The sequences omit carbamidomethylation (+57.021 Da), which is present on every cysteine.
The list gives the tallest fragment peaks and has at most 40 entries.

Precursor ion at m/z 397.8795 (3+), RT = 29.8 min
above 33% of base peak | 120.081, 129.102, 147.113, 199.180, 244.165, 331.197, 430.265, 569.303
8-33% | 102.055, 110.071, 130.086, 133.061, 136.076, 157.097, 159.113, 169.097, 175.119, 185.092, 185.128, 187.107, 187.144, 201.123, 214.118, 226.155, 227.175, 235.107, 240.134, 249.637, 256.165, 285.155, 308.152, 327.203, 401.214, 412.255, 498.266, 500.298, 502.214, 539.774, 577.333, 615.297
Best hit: IKEEN[+0.9840]FVSPK
Confidence in the match: 0.99
Modifications: deamidation on N5
Molecular formula: C54H86N12O18
Monoisotopic mass: 1190.6183 Da
Mass error: -1.4 ppm
Cleavages seen: 6 of 9
Source protein: Insulin-like growth factor 2 mRNA-binding protein 3 (IGF2BP3, O00425)
Position in protein: 474-483
Observed mass: 1190.617 Da
Order not shown by the fragments: K2-N5
Annotated peaks:
- imm(E), 102.055
- imm(F), 120.081
- y1-H2O, 129.102
- y1-NH3, 130.086
- y1, 147.113
- y3-H2O^2, 157.097
- y2-H2O, 226.155
- y2, 244.165
- b5^2, 308.152
- y3, 331.197
- y4-H2O, 412.255
- y4, 430.265
- internal-KEEN[+0.9840], 502.214
- y9^2, 539.774
- y5, 577.333
- b5, 615.297

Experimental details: Material from Homo sapiens was analysed. Proteolytic enzyme: trypsin. The spectra were recorded with HCD fragmentation.